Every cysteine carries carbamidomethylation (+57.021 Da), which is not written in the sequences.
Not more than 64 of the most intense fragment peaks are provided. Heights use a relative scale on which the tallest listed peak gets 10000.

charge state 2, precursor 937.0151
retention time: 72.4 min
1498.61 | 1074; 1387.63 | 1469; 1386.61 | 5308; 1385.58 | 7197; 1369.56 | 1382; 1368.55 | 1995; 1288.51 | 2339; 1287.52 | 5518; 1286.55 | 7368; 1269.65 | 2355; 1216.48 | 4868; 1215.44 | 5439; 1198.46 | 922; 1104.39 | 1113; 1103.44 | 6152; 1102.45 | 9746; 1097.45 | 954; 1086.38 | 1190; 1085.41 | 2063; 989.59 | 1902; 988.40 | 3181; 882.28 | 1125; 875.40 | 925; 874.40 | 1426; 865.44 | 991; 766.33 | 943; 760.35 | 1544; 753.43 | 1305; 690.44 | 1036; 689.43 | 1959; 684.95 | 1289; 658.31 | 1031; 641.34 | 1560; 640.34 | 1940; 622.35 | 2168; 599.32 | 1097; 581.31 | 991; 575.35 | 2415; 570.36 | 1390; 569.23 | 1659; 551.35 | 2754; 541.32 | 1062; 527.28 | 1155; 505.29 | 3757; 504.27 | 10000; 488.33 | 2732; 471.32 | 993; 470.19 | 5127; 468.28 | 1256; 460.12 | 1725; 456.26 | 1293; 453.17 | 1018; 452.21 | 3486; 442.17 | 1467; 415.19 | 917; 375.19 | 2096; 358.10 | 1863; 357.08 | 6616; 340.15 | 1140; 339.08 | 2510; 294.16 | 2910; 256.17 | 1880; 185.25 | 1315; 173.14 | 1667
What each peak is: 294.16 y(2) +FK, 504.27 y(4) +PI, 575.35 y(5) +A, 689.43 y(6) +N, 760.35 y(7) +A, 874.40 y(8) +N, 988.40 y(9) +N, 1102.45 y(10) +N, 1215.44 y(11) +I, 1286.55 y(12) +A, 1385.58 y(13) +V, 1498.61 y(14) +I, 173.14 b(2) +TA, 375.19 b(4) +TT, 488.33 b(5) +I, 658.31 b(7) +VA, 1198.46 y(11)-NH3, 1269.65 y(12)-NH3, 1368.55 y(13)-NH3, 256.17 b(3)-H2O, 357.08 b(4)-H2O, 470.19 b(5)-H2O, 569.23 b(6)-H2O, 640.34 b(7)-H2O, 753.43 b(8)-H2O, 460.12 a(5), 1085.41 y(10)-NH3 or a(11), 358.10 b(4)-H2O isotope, 471.32 b(5)-H2O isotope, 505.29 y(4) isotope, 690.44 y(6) isotope, 875.40 y(8) isotope, 989.59 y(9) isotope, 1103.44 y(10) isotope, 1216.48 y(11) isotope, 1287.52 y(12) isotope, 1386.61 y(13) isotope
Assignment: TATTIVAINNNANAPIFK (prob. 99%)
Modifications: none | Theoretical neutral mass: 1872.0105 Da | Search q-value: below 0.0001 | Organism: Filifactor alocis | Observed mass: 1872.016 Da

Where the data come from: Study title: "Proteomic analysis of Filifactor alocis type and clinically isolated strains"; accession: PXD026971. This one is from Filifactor alocis. Sample conditions: material: cells; medium: fastidious anaerobe agar; time: 3 days; extract: tryptic digest (PreOmics iST). Protein cleavage by trypsin. Spectra from Orbitrap Fusion, fragmentation method HCD. Fragment masses are of low resolution, good to about 0.5 m/z.